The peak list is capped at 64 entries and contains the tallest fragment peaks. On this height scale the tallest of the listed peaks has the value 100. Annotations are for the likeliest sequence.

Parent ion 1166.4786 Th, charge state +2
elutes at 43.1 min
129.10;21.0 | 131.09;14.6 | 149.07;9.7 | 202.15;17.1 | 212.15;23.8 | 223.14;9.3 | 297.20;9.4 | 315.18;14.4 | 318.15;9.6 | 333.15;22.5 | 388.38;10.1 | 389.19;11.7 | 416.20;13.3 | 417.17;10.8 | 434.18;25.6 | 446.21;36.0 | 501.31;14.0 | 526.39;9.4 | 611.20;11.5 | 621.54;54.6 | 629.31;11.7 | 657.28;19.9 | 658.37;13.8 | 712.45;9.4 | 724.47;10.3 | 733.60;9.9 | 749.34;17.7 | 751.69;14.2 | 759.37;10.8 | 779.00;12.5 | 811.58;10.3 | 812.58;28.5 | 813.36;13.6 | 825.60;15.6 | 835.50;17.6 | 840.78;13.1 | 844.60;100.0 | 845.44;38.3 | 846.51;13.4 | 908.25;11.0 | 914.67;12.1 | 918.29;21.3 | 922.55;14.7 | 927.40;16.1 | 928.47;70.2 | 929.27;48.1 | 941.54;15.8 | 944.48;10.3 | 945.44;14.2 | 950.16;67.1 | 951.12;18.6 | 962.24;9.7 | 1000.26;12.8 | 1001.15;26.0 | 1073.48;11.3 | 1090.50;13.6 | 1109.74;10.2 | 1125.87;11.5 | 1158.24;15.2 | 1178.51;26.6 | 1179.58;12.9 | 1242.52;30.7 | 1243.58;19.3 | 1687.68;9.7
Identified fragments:
m/z 202.15: b2
m/z 315.18: b3-H2O
m/z 333.15: b3
m/z 416.20: b4-H2O
m/z 434.18: b4
m/z 621.54: y11++
m/z 724.47: b7-H2O
m/z 813.36: y7
m/z 835.50: y15-H2O++
m/z 844.60: y15++
m/z 927.40: y8
m/z 944.48: b9-H2O
m/z 945.44: b9-NH3
m/z 950.16: y17++
m/z 1073.48: b10-NH3
m/z 1090.50: b10
m/z 1109.74: y20++
m/z 1242.52: y11
m/z 1243.58: y11 13C
m/z 1687.68: y15
Call: NSMTPNPGYQPSMNTSDMM(ox)GR (confidence 0.50); NSMTPNPGYQPSMNTSDM(ox)MGR (confidence 0.45)
Species: Homo sapiens

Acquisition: The sample originates from Homo sapiens. Sample details: extract: on-bead tryptic digest of immunoprecipitate; method: Orbitrap Fusion. The enzyme used for digestion was trypsin. Spectra were acquired by HCD fragmentation. MS2 resolution: low (0.5 m/z tolerance).